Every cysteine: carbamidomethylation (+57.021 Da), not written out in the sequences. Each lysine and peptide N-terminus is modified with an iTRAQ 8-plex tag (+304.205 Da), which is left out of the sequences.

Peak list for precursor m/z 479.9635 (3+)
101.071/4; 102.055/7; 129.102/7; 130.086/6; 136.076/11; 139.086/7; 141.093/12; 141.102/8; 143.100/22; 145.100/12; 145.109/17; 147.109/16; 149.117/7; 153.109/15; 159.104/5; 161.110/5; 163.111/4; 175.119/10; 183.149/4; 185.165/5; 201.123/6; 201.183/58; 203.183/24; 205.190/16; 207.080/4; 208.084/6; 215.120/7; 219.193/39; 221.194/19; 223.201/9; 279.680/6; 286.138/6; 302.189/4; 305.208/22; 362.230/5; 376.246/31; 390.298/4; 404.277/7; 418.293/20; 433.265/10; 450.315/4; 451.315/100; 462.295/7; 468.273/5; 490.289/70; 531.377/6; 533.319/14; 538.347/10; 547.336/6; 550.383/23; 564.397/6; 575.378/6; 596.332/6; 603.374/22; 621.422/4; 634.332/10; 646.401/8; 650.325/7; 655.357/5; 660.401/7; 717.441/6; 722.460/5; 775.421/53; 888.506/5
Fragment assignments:
y1	451.32
y2	550.38
b1	376.25
b2	490.29
b3	603.37
b5	775.42
b6	888.51
a2	462.30
a3	575.38
internal-LGD	286.14
cleaved tag	305.21
Likeliest peptide: ANLGDLVK (99%)
Precursor mass error: -8.7 ppm; Matched intensity: 39%

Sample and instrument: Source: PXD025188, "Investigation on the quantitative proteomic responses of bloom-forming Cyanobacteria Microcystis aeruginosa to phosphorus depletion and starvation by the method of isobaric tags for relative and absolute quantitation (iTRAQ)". Taxon: Microcystis aeruginosa. Cells ground in liquid nitrogen, TCA/acetone precipitation, SDT lysis, FASP trypsin digestion, 8-plex iTRAQ labelling, pooled, SCX fractionation into 15 fractions, C18 nanoLC-MS/MS (60 min) on Q Exactive, positive mode, top-10 HCD. Sample conditions: strain: FACHB-905; material: cells; medium: BG-11 with varied phosphorus; time: 7 days; mixed conditions: phosphorus 5.4 mg/L (2 replicates), 0.054 mg/L (3 replicates), 0 mg/L (3 replicates); fraction: SCX fraction 7. Proteins were proteolysed with trypsin. The mass spectrometer used was Q Exactive HF, with HCD as the fragmentation method.